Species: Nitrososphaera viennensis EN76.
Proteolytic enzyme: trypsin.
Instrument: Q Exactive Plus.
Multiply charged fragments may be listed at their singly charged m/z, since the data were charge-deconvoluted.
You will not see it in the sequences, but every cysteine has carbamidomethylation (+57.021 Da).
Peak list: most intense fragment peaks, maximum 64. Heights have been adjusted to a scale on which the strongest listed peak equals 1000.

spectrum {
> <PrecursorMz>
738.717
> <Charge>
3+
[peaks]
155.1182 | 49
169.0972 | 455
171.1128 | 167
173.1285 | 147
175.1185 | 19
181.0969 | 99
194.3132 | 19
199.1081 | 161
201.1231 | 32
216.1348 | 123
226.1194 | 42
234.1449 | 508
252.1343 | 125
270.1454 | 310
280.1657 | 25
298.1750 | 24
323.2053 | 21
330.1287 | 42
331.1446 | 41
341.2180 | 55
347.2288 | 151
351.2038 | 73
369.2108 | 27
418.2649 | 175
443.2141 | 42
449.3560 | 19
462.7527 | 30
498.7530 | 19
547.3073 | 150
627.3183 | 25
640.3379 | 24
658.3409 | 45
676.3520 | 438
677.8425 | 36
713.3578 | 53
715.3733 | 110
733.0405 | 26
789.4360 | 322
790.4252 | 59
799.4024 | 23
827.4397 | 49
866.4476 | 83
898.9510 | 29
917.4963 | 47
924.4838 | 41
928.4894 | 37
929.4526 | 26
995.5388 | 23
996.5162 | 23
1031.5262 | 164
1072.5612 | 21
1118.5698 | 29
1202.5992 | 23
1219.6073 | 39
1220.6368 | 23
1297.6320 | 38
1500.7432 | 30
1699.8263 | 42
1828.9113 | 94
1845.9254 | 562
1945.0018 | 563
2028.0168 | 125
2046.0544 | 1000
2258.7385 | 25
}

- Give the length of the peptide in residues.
  20 residues.

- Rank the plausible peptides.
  {"APTVNERVQTSNQIEEALSK": 0.99}

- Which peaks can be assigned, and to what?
  b2 at 169.0972, PT-CO internal at 171.1128, PT-H2O internal at 181.0969, PT internal at 199.1081, y4-NH3^2 at 201.1231, y2-H2O at 216.1348, y2 at 234.1449, b3-H2O at 252.1343, b3 at 270.1454, PTV-H2O internal at 280.1657, PTV internal at 298.1750, EEA internal at 330.1287, a4 at 341.2180, y3 at 347.2288, b4-H2O at 351.2038, b4 at 369.2108, y4 at 418.2649, IEEA internal at 443.2141, y5 at 547.3073, y6-H2O at 658.3409, y6 at 676.3520, b13^2 at 713.3578, y13-NH3^2 at 715.3733, precursor-NH3^3 at 733.0405, y7 at 789.4360, y15^2 at 866.4476, b16^2 at 898.9510, y8 at 917.4963, b9 at 995.5388, y9 at 1031.5262, y10 at 1118.5698, y11-NH3 at 1202.5992, y11 at 1219.6073, b12 at 1297.6320, y16-NH3 at 1828.9113, y16 at 1845.9254, y17 at 1945.0018, y18-H2O at 2028.0168, y18 at 2046.0544

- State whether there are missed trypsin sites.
  The number of missed sites is 1: after R7.

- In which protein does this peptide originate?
  LemA family protein (NVIE_017520, A0A060HLB9), residues 90 to 109.